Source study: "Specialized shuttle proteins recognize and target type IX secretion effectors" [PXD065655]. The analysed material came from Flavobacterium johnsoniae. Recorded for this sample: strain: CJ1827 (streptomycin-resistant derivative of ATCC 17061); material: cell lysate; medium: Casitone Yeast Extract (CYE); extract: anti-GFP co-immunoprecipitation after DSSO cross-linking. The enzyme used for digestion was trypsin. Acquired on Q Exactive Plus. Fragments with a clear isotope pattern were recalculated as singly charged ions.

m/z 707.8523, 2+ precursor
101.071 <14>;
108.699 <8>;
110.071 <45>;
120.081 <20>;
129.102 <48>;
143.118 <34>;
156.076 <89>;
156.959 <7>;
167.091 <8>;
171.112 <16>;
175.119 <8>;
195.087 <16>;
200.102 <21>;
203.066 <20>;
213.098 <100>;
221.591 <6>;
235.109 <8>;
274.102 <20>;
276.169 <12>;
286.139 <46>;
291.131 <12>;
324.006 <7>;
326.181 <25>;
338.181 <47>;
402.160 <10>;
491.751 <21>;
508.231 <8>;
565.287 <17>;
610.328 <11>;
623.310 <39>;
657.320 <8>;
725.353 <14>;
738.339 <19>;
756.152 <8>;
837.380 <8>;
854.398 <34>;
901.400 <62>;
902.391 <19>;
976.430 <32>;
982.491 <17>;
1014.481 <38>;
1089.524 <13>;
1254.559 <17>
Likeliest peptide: GIDFKEDGNILGH
P(correct): 99%
Modifications: none | Formula: C62H95N17O21 | Intensity explained: 55% | Taxon: Aequorea victoria | Precursor neutral mass: 1413.690 Da | Cleavage: one end was not made by the enzyme | Stretches of unproven order: G1-I2, G8-N9
Peak assignments: y1 156.076, y2 213.098, y3 326.181, y6 610.328, y7 725.353, y8 854.398, y9 982.491, y9^2+ 491.751, y10^2+ 565.287, b2 171.112, b3 286.139, b9 976.430, b10 1089.524, y2-H2O 195.087, y8-NH3 837.380, a2 143.118, int(FK) 276.169, imm. H 110.071, imm. F 120.081